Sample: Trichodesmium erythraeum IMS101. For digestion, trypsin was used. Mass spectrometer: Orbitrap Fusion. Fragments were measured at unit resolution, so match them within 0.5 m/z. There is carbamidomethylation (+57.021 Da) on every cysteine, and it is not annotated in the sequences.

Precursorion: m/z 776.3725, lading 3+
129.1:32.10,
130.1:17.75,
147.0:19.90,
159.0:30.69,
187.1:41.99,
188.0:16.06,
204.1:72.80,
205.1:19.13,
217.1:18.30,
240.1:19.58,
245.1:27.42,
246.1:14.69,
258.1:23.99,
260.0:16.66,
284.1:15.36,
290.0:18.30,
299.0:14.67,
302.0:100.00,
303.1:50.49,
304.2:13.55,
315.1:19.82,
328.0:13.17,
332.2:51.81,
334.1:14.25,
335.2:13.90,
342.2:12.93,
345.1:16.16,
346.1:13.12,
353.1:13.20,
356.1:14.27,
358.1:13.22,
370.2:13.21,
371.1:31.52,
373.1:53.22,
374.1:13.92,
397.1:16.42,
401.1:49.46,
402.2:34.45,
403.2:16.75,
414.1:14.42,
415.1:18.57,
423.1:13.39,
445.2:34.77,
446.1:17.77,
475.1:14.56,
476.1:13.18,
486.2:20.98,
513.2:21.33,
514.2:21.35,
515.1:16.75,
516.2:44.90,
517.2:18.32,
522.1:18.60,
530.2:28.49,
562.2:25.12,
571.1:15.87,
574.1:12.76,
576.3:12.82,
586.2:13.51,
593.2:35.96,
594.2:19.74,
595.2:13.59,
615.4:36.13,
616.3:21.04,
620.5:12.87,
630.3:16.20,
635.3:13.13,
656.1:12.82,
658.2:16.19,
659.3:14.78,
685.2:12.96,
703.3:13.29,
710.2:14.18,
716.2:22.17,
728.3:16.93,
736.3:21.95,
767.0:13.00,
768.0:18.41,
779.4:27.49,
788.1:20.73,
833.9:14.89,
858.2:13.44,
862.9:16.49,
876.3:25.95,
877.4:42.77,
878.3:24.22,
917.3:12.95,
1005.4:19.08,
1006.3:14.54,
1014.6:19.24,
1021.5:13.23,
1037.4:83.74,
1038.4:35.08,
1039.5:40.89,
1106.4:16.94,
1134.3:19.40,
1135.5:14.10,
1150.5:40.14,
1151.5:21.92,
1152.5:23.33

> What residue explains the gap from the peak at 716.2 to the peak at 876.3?
The gap equals 160.1 and corresponds to cysteine (C) with carbamidomethylation, which has a residue mass of 160.0.

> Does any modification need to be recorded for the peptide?
Affirmative: oxidation on M5.

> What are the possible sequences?
EKLPM(+15.99)IGFSSSEECWQVVGK [confident]

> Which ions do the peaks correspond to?
y1 = 147.0 | y2 = 204.1 | y5 = 530.2 | y6 = 716.2 | y7 = 876.3 | y8 = 1005.4 | y9 = 1134.3 | b2 = 258.1 | b3 = 371.1 | b5 = 615.4 | b6 = 728.3 | b10 = 1106.4 | y1-H2O = 129.1 | b2-H2O = 240.1 | b3-H2O = 353.1 | immonium W = 159.0 | y8 iso1 = 1006.3 | y9 iso1 = 1135.5

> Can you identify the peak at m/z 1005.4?
The peak at m/z 1005.4 is assigned to y8, which represents the last 8 residues (ECWQVVGK), charge 1+.